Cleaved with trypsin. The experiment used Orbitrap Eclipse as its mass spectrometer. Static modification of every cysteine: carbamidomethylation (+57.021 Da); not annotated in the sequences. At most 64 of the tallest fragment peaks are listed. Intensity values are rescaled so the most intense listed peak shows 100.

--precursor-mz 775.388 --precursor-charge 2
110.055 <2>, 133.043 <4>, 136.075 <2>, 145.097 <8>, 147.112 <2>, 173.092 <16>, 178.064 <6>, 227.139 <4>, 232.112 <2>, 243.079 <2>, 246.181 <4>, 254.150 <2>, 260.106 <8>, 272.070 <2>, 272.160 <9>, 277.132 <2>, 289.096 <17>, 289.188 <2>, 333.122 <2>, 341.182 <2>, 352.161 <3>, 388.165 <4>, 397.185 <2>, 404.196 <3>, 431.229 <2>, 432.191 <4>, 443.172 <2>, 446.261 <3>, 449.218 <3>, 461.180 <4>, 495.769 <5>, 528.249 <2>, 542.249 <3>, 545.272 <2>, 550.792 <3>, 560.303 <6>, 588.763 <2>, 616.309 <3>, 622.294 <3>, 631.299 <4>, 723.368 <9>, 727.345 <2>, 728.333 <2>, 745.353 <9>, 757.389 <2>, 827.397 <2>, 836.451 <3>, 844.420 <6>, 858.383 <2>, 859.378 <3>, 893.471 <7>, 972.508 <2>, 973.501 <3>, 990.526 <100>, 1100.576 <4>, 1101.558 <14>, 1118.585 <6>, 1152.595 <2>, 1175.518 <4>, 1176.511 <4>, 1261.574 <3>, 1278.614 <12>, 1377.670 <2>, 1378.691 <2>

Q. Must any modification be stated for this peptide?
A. No.

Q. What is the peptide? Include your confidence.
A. TAVCQPGLYNAEVK - high, 99%

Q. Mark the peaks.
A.
mz,ion
133.043,imm(C(cam))
136.075,imm(Y)
145.097,a2
147.112,y1
173.092,b2
232.112,VC-CO internal
246.181,y2
254.150,b3-H2O
260.106,VC internal
272.160,b3
289.096,CQ internal
388.165,VCQ internal
404.196,a4
431.229,PGLY internal
432.191,b4
443.172,CQPG internal
446.261,y4
495.769,y9++
545.272,PGLYN internal
550.792,y10-H2O++
560.303,y5
616.309,PGLYNA internal
631.299,y11-NH3++
723.368,y6
836.451,y7
893.471,y8
972.508,y9-H2O
973.501,y9-NH3
990.526,y9
1100.576,y10-H2O
1101.558,y10-NH3
1118.585,y10
1278.614,y11
1377.670,y12